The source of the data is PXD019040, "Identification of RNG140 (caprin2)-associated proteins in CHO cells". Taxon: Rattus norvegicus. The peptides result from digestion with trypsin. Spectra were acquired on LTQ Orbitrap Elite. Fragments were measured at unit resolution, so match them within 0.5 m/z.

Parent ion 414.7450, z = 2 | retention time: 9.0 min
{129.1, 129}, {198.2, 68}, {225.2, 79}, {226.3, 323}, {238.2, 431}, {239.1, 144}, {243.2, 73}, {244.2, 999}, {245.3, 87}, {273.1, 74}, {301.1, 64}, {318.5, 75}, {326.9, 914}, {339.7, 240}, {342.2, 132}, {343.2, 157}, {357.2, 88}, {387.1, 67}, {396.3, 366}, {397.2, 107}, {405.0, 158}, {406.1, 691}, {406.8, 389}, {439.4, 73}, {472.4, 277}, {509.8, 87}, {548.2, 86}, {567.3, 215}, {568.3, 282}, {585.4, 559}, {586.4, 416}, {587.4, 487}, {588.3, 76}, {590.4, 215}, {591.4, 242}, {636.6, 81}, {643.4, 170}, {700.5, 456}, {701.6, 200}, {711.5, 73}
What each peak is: 343.2 -> y3 +VPK, 585.4 -> y5 +EL, 439.4 -> y4-NH3, 711.5 -> y7-H2O, 567.3 -> b6-H2O, 129.1 -> a2 or y1-H2O, 226.3 -> b3-H2O or y2-H2O, 244.2 -> y2 or b3, 568.3 -> y5-NH3 or b6-NH3, 406.1 -> precursor-H2O 2+
Interpretation: VGSELVPK
Certainty: doubtful